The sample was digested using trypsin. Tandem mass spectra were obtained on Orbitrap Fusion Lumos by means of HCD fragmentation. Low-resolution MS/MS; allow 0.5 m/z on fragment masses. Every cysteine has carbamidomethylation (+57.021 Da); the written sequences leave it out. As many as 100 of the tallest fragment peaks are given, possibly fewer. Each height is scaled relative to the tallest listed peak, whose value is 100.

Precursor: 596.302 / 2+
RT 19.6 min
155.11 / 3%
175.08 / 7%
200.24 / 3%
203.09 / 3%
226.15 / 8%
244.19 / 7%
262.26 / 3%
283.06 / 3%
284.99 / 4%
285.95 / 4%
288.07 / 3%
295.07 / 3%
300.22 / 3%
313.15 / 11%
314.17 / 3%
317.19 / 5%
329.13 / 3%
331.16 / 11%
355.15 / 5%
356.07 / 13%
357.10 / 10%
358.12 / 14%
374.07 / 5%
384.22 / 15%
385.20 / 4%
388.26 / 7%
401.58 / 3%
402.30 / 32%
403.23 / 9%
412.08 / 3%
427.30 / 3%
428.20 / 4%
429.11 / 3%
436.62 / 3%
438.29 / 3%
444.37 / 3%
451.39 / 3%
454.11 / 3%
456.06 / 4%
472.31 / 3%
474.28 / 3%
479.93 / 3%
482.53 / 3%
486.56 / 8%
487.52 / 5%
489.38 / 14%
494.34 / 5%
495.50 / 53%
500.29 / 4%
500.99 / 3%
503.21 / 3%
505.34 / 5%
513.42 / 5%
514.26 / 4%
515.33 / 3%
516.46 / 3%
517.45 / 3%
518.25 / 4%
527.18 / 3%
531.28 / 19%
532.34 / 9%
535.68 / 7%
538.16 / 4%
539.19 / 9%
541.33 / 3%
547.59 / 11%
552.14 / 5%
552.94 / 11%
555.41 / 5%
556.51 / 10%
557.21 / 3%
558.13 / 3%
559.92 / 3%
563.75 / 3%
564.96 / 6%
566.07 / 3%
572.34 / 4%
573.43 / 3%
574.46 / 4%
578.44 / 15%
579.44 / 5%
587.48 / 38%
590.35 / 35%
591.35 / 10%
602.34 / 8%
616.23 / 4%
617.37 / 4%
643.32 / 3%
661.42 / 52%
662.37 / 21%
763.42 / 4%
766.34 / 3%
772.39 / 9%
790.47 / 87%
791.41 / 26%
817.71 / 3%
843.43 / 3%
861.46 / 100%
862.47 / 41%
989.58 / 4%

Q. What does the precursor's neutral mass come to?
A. Evaluating 2 × (m/z − 1.00728) gives 1190.589 Da.

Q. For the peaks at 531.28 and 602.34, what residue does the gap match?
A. The two peaks differ by 71.06; this matches alanine (A), residue mass 71.04.

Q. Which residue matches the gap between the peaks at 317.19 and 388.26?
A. Measured gap 71.07 versus residue mass 71.04: a match to alanine (A).

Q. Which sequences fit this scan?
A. SDKAEATTAAAR
Conf.: high, 99%
Lower-ranked matches: nothing close

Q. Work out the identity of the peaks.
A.
317.19 → y3
388.26 → y4
489.38 → y5
590.35 → y6
661.42 → y7
790.47 → y8
861.46 → y9
495.50 → y10^2+
552.94 → y11^2+
203.09 → b2
331.16 → b3
402.30 → b4
531.28 → b5
602.34 → b6
300.22 → y3-NH3
472.31 → y5-NH3
572.34 → y6-H2O
772.39 → y8-H2O
843.43 → y9-H2O
486.56 → y10-H2O^2+
313.15 → b3-H2O
384.22 → b4-H2O
587.48 → parent-H2O^2+
403.23 → b4 isotope
532.34 → b5 isotope
591.35 → y6 isotope
662.37 → y7 isotope
791.41 → y8 isotope
862.47 → y9 isotope

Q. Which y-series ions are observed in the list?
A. y3, y4, y5, y6, y7, y8, y9, y10 and y11.